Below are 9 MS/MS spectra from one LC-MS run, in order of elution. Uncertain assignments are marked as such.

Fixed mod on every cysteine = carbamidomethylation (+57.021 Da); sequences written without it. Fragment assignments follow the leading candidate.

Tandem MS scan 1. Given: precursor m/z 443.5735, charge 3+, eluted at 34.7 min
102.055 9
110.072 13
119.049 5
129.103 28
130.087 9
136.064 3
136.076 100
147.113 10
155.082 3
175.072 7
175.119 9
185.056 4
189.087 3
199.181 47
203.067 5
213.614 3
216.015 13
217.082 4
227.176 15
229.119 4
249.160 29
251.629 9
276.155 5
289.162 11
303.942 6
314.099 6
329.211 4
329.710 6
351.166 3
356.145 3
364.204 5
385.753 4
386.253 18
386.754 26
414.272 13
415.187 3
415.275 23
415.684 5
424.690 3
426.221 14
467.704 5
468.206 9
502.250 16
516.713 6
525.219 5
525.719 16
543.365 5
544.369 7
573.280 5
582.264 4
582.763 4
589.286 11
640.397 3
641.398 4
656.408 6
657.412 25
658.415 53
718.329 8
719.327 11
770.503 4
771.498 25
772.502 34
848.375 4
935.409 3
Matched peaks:
mz,ion
102.055,E immonium
129.103,y(1)-18
130.087,y(1)-17
147.113,y(1)
251.629,y(4)^2
276.155,y(2)
502.250,y(4)
Assignment: LKELNGTAPEEK (prob. 75%); or another sequence or form (prob. 25%)

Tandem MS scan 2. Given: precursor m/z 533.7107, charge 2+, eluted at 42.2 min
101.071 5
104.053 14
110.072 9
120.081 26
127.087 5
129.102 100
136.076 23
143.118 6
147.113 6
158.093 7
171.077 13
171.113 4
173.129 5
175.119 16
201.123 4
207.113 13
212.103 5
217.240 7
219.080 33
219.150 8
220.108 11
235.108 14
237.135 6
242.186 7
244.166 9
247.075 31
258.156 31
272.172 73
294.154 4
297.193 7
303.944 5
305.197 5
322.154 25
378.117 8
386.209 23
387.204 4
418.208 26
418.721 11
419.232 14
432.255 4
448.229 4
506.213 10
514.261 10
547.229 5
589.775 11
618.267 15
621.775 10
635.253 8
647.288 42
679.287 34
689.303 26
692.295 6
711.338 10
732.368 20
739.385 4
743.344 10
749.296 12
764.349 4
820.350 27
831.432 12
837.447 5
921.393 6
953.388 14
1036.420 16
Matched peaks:
mz,ion
101.071,Q immonium
104.053,M immonium
158.093,y(1)-17
175.119,y(1)
219.080,a(2)
247.075,b(2)
635.253,y(5)
692.295,y(6)
820.350,y(7)
Assignment: [+42.0106]-M[+15.9949]GQGDESER (prob. 50%); or another sequence or form (prob. 50%)

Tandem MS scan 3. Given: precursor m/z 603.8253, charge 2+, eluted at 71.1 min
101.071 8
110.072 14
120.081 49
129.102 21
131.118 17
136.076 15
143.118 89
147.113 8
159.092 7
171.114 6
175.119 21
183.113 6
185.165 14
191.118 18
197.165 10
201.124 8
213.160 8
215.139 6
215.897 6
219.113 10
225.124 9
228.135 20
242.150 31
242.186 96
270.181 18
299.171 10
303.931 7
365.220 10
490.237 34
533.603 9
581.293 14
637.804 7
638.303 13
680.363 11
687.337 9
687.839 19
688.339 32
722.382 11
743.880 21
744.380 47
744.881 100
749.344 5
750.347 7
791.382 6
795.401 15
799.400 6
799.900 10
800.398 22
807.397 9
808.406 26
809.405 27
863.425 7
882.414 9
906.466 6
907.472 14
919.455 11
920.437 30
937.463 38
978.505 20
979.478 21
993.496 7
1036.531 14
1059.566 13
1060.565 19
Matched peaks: nothing assigned
Assignment: unidentified

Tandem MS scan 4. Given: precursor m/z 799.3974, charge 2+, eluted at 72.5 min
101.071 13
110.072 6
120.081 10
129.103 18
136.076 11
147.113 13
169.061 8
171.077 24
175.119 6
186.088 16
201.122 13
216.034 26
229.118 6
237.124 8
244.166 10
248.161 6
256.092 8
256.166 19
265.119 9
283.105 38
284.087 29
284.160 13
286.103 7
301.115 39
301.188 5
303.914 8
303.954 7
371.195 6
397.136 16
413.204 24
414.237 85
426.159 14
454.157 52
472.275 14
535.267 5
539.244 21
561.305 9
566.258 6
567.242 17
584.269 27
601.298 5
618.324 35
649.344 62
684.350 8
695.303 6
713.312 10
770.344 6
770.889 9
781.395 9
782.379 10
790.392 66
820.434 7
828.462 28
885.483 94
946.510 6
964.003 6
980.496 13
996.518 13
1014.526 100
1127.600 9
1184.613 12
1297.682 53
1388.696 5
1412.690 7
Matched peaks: nothing assigned
Assignment: no confident match

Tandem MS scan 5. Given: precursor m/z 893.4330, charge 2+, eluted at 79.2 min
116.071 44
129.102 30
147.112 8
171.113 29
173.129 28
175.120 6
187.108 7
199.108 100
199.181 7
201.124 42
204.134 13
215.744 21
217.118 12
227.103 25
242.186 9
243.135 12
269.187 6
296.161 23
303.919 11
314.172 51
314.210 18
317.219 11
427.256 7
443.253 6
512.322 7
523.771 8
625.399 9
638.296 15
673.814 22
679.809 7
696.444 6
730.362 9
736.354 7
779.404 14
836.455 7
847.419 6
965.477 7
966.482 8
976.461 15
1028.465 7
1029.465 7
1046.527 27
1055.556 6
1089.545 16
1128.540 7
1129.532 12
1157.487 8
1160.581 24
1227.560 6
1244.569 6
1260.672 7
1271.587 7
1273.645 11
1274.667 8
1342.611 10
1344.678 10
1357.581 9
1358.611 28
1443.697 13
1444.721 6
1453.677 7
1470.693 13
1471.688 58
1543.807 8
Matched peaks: nothing assigned
Assignment: no reliable match

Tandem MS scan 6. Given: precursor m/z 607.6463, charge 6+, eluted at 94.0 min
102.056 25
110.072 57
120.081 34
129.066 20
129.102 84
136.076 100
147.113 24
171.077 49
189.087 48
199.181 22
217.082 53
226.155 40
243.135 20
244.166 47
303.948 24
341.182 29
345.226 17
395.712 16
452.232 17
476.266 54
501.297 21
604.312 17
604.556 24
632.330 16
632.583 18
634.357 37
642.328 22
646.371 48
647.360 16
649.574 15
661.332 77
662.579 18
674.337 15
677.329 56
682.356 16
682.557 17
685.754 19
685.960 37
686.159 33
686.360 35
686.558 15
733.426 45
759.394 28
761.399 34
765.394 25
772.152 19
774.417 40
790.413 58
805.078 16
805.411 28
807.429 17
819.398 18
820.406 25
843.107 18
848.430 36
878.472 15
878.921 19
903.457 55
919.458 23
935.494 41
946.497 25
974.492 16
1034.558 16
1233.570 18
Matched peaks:
mz,ion
110.072,H immonium
129.102,y(1)-18
136.076,Y immonium
147.113,y(1)
189.087,a(2)
217.082,b(2)
226.155,y(2)-18
244.166,y(2)
341.182,y(3)-17
634.357,y(5)
674.337,b(12)-18^2
733.426,y(6)
759.394,y(21)^3
805.078,y(22)^3
805.411,y(22)^3 iso1
878.921,y(16)^2
Assignment: TDPKDPANYILHAVLVHSGDNHGGHYVVYLNPK (prob. 90%)

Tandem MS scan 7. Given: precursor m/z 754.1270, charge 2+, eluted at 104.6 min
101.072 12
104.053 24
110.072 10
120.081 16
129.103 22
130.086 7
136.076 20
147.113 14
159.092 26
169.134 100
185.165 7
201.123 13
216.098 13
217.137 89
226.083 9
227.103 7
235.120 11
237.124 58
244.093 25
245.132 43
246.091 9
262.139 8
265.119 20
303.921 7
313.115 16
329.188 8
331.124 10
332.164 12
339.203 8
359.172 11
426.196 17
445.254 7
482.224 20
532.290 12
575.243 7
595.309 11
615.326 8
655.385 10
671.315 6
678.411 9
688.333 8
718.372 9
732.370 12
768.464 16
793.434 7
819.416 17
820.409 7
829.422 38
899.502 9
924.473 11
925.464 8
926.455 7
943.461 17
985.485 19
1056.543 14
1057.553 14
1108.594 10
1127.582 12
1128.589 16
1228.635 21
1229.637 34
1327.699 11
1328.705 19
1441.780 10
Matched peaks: nothing assigned
Assignment: no reliable match
Several fragments fit a peptide of similar m/z: LMNESLMLVTALNPHIGYDK (3+), giving y(1) 147.113, b(2) 245.132, y(2) 262.139, b(3) 359.172, y(4) 482.224, y(5) 595.309, b(6) 688.333, y(6) 732.370, y(7) 829.422, y(8) 943.461, y(9) 1056.543, y(10) 1127.582, y(11) 1228.635, y(12) 1327.699

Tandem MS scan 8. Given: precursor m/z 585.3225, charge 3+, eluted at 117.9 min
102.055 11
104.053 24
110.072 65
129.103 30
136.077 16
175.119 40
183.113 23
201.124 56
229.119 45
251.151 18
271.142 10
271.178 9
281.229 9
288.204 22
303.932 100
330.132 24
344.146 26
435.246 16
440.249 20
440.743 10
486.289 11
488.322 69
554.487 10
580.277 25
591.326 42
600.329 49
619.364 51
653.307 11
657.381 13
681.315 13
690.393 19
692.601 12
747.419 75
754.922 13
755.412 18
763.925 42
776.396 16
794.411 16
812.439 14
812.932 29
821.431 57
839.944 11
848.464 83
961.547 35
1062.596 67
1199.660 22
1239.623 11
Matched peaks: nothing assigned
Assignment: no reliable match

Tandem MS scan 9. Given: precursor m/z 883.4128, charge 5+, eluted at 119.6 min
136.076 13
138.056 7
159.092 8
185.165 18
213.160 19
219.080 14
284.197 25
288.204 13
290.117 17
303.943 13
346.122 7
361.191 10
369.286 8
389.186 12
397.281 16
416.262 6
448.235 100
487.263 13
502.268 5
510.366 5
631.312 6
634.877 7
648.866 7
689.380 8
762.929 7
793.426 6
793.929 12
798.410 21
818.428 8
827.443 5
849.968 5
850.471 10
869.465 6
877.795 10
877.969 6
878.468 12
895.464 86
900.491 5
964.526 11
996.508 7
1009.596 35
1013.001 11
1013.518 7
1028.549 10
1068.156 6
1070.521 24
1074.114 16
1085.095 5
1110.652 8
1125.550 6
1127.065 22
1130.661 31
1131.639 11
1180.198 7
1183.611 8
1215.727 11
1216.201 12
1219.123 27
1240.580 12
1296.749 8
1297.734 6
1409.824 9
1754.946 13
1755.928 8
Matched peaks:
mz,ion
136.076,Y immonium
416.262,y(3)
689.380,y(5)
818.428,y(6)
Assignment: SSMTDSFSNLVHRPTIDQFTEEEIHAEVCYAECLLQR (prob. 60%); or another sequence or form (prob. 40%)
Likely co-fragmented peptide: LVALLDTLDRWIDETPPVDQPSR (3+), giving b(2) 213.160, b(3) 284.197, b(4) 397.281, y(4) 487.263, b(5) 510.366, y(7) 798.410, y(8) 895.464, y(9) 996.508, b(10) 1110.652, y(10) 1125.550, y(11) 1240.580, b(12) 1409.824

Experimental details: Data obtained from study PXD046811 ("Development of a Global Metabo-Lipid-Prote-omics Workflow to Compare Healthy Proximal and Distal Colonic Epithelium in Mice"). Biological source: Mus musculus. Recorded for this sample: genotype: wild type; health: healthy. Proteins were digested with trypsin. Note that the data were acquired on Q Exactive HF-X with HCD fragmentation.